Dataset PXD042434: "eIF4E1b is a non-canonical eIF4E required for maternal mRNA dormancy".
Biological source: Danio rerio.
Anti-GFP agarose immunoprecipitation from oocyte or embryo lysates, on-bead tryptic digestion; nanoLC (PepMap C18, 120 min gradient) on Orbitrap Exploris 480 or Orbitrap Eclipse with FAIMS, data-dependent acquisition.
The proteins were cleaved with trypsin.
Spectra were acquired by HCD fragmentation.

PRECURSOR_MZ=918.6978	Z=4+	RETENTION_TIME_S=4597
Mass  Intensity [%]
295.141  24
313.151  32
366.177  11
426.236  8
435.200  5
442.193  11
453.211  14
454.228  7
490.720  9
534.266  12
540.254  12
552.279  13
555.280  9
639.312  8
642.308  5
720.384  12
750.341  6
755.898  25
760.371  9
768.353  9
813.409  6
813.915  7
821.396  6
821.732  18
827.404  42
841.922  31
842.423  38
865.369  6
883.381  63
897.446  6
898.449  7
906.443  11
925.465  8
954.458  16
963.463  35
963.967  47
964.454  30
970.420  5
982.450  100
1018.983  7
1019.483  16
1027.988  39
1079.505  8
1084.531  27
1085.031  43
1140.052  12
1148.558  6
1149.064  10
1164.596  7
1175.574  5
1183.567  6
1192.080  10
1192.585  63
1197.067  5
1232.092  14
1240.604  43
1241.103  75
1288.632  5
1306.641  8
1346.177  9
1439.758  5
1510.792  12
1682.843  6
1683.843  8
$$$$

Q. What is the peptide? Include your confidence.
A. LDHSVSEDVPLPSQLENEGDAGTSIRPSVTSGYSK
How sure: 99%
Not ruled out: none

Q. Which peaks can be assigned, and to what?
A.
454.228: y4
642.308: y6
925.465: y9
1439.758: y14
720.384: y14++
1510.792: y15
755.898: y15++
813.409: y16++
1682.843: y17
841.922: y17++
906.443: y18++
963.463: y19++
1027.988: y20++
1084.531: y21++
1148.558: y22++
1192.080: y23++
1240.604: y24++
827.404: y24+++
897.446: y26+++
366.177: b3
453.211: b4
552.279: b5
639.312: b6
768.353: b7
883.381: b8
442.193: b8++
982.450: b9
1079.505: b10
540.254: b10++
1192.585: b11
954.458: y19-H2O++
1018.983: y20-H2O++
1019.483: y20-NH3++
1140.052: y22-NH3++
1183.567: y23-NH3++
1232.092: y24-NH3++
1288.632: y25-NH3++
435.200: b4-H2O
534.266: b5-H2O
750.341: b7-H2O
865.369: b8-H2O
1164.596: a11
295.141: internal-PSQ-H2O
313.151: internal-PSQ
426.236: internal-LPSQ
555.280: internal-PSQLE
813.915: y16++ 13C
842.423: y17++ 13C
963.967: y19++ 13C
1085.031: y21++ 13C
1149.064: y22++ 13C
1241.103: y24++ 13C
1683.843: y17 13C

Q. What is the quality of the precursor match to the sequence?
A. The calculated value is m/z 918.6972, and the resulting error is +0.6 ppm.